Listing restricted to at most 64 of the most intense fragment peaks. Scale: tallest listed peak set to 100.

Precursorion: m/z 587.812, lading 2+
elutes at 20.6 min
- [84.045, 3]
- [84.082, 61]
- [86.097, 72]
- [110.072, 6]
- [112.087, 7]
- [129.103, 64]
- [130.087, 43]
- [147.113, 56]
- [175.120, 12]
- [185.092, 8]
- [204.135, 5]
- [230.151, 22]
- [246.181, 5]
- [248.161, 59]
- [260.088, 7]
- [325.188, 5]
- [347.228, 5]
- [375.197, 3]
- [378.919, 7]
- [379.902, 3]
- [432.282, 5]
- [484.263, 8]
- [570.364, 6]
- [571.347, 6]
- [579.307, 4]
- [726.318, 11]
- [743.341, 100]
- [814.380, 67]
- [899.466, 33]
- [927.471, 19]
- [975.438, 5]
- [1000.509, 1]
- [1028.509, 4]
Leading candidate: RNNVSGDAITK [0.99]
Calculated mass: 1173.6102 Da
Explained intensity: 88%
Backbone bonds with an ion: 5 of 10
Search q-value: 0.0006
Stretches of unproven order: R1-V4, S5-D7
Fragment assignments: 84.082 is imm. K-17, 86.097 is imm. L/I, 112.087 is imm. R-17, 129.103 is y1-18, 130.087 is y1-17, 147.113 is y1, 230.151 is y2-18, 248.161 is y2, 260.088 is int(SGD), 432.282 is y4, 484.263 is b4, 726.318 is b7-17, 743.341 is b7, 814.380 is b8, 899.466 is a9, 927.471 is b9, 1000.509 is y10-18, 1028.509 is b10

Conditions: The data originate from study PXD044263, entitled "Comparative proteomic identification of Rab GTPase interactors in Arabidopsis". The sample was prepared from Arabidopsis thaliana. Sample details: strain: Col-0; material: roots; treatment: naphthyl acetic acid; dose: 5 µM; time: 3 days after treatment (17 days growth); medium: 0.3x Murashige and Skoog, 1% sucrose, liquid; extract: anti-GFP co-immunoprecipitation of crosslinked microsomes. Cleavage enzyme: trypsin. Acquisition instrument: Q Exactive.